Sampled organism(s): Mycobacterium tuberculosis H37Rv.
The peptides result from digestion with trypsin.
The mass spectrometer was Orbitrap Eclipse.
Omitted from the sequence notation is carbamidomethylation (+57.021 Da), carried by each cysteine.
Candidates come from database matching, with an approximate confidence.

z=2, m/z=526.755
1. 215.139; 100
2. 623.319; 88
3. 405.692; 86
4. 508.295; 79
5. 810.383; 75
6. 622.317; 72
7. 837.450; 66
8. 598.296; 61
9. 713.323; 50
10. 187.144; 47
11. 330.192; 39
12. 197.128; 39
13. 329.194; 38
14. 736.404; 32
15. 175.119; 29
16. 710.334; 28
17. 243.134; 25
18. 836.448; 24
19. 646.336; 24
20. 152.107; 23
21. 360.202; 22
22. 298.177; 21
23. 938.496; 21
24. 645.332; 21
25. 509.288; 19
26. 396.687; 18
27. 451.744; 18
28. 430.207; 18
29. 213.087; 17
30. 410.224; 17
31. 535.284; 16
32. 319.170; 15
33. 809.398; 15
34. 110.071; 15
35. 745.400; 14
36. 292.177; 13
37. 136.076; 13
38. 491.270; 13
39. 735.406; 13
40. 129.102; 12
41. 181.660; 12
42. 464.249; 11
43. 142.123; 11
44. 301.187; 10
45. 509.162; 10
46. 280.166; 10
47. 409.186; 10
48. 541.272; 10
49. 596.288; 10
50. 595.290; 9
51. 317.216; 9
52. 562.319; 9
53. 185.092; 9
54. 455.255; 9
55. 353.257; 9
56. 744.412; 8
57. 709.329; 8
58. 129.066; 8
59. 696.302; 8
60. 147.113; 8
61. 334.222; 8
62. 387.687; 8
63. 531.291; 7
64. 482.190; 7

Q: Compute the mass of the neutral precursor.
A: 1051.495 Da, obtained as 2 × (m/z − 1.00728).

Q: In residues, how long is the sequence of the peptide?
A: The peptide has 10 residues.

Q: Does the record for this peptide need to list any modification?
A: The answer is no.

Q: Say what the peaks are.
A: 175.119 y1 +R; 329.194 y3 +GP; 541.272 y5 +PD; 598.296 y6 +G; 713.323 y7 +D; 810.383 y8 +P; 405.692 y8(2+); 243.134 b2 +EL; 696.302 y7-NH3; 396.687 y8-H2O(2+); 215.139 a2; 482.190 int(PDGPD)

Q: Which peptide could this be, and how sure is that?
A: ELPDGPDGPR, probability 99%

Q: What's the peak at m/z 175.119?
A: The signal at m/z 175.119 is annotated y1: the last residue (R), charge 1+.

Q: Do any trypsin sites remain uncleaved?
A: The peptide contains none.

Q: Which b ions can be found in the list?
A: b2.

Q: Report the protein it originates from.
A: Uncharacterized protein Rv0441c (Rv0441c, P9WKW3), residues 43 to 52.